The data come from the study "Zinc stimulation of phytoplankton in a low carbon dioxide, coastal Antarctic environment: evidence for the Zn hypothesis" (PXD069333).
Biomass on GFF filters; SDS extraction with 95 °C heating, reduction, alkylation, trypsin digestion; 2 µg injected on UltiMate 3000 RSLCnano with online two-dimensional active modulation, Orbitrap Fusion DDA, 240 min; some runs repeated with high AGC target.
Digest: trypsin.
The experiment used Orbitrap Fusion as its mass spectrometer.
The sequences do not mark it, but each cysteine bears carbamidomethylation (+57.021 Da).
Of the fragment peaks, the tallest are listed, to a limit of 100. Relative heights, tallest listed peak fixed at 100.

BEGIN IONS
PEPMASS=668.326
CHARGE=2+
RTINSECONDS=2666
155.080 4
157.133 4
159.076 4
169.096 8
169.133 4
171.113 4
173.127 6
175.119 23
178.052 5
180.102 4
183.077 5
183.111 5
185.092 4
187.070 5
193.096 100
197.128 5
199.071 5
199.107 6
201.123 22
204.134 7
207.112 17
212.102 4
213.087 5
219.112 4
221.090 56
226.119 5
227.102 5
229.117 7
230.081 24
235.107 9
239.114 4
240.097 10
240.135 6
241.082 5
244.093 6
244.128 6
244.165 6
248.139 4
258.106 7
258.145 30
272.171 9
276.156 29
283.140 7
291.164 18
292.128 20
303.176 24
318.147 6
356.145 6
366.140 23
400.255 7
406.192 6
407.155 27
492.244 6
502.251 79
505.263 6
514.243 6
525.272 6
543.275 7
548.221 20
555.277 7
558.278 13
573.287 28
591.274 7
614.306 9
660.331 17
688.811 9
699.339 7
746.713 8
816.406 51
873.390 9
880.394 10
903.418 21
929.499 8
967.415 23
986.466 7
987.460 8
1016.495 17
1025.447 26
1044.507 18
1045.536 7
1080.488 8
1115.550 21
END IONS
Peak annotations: y2 +EK 276.16, y4 +PE 502.25, y5 +A 573.29, y7 +DK 816.41, y8 +I 929.50, y9 +D 1044.51, y10 +A 1115.55, y10++ 558.28, b2 +GY 221.09, b3 +A 292.13, b4 +D 407.16, y2-H2O 258.15, y5-H2O 555.28, y9-NH3++ 514.24, a2 193.10, int. AD-CO 159.08, int. AP 169.10, int. AD 187.07, int. PE-CO 199.11, int. DI-CO 201.12, int. YA-CO 207.11, int. PE 227.10, int. DI 229.12, int. YA 235.11, int. DK 244.13, int. PEE 356.15
First choice: GYADIDKAPEEK
ID confidence: confident
Theoretical neutral mass: 1334.6354 Da | Bonds covered: 7 of 11 | Precursor neutral mass: 1334.637 Da | Stretches of unproven order: G1-Y2, D6-K7, P9-E10, E11-K12